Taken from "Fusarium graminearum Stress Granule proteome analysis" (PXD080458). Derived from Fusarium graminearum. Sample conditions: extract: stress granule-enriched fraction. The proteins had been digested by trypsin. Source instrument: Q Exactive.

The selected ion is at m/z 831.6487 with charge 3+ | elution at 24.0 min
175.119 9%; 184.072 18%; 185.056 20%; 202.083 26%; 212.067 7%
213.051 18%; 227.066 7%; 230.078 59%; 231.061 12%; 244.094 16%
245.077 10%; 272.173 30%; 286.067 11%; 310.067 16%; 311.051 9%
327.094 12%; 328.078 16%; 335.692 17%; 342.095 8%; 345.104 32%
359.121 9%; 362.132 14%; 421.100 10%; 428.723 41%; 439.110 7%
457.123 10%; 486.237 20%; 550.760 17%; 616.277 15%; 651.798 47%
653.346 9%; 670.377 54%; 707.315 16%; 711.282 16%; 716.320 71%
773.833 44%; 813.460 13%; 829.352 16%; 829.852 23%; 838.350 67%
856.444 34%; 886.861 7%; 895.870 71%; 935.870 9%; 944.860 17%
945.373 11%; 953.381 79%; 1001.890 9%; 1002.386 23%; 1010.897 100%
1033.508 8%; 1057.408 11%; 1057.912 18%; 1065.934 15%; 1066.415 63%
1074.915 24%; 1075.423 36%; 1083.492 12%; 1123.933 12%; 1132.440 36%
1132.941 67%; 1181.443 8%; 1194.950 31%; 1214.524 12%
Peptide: NDDQDDDEDEAMEDADNQRPR
ID confidence: high
Modifications: none
Formula: C93H141N31O48S
Theoretical neutral mass: 2491.9266 Da
Intensity explained: 84%
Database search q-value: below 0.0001
Source protein: RRM domain-containing protein (FUG_LOCUS257876, A0A4E9DWL7)
Species: Gibberella zeae
Precursor neutral mass: 2491.924 Da
Residues the ladder does not order: N1-D2, A15-D16, N17-R19
Annotated peaks: 175.119 [y1], 202.083 [a2], 212.067 [b2-H2O], 213.051 [b2-NH3], 227.066 [int. DE-H2O], 230.078 [b2], 231.061 [int. DD], 244.094 [int. DQ], 245.077 [int. DE], 272.173 [y2], 327.094 [b3-H2O], 328.078 [b3-NH3], 335.692 [y5^2], 345.104 [b3], 359.121 [int. DDQ], 428.723 [y7^2], 486.237 [y8^2], 550.760 [y9^2], 616.277 [y10^2], 651.798 [y11^2], 653.346 [y5-NH3], 670.377 [y5], 707.315 [y12-H2O^2], 716.320 [y12^2], 773.833 [y13^2], 829.352 [y14-H2O^2], 829.852 [y14-H2O^2 M+1], 838.350 [y14^2], 856.444 [y7], 886.861 [y15-H2O^2], 895.870 [y15^2], 944.860 [y16-NH3^2], 953.381 [y16^2], 1001.890 [y17-H2O^2], 1002.386 [y17-NH3^2], 1010.897 [y17^2], 1066.415 [y18-NH3^2], 1074.915 [y18^2], 1075.423 [y18^2 M+1], 1083.492 [y9-NH3], 1123.933 [y19-NH3^2], 1132.440 [y19^2], 1132.941 [y19^2 M+1], 1181.443 [y20-NH3^2], 1214.524 [y10-NH3]